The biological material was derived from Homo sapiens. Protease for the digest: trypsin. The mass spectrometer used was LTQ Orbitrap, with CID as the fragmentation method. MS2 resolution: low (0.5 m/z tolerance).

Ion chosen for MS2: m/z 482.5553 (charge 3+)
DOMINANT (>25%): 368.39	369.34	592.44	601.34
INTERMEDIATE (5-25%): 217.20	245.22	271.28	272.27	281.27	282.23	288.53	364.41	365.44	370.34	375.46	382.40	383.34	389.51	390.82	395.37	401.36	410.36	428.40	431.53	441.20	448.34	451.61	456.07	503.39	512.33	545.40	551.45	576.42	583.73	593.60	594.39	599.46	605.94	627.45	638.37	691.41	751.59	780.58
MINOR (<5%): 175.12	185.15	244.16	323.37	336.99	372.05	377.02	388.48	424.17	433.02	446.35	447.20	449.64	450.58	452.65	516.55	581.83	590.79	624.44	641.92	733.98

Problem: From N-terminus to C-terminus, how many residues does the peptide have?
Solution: Peptide length = 12 residues.

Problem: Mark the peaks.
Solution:
175.12 → y1 +R
448.34 → y3 +C(cam)I
576.42 → y4 +Q
691.41 → y5 +D
410.36 → y6 2+ +Q
503.39 → y8 2+ +AD
601.34 → y10 2+ +PV
245.22 → b2 +ML
441.20 → b4 +PV
512.33 → b5 +A
271.28 → y2-NH3
401.36 → y6-H2O 2+
592.44 → y10-H2O 2+
369.34 → b7-H2O 2+
217.20 → a2

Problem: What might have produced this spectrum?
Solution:
* MLPVADQDQC(cam)IR (confidence 99%)

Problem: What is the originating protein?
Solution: Haptoglobin (HP, P00738), residues 300 to 311.

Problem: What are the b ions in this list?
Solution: b2, b4 and b5.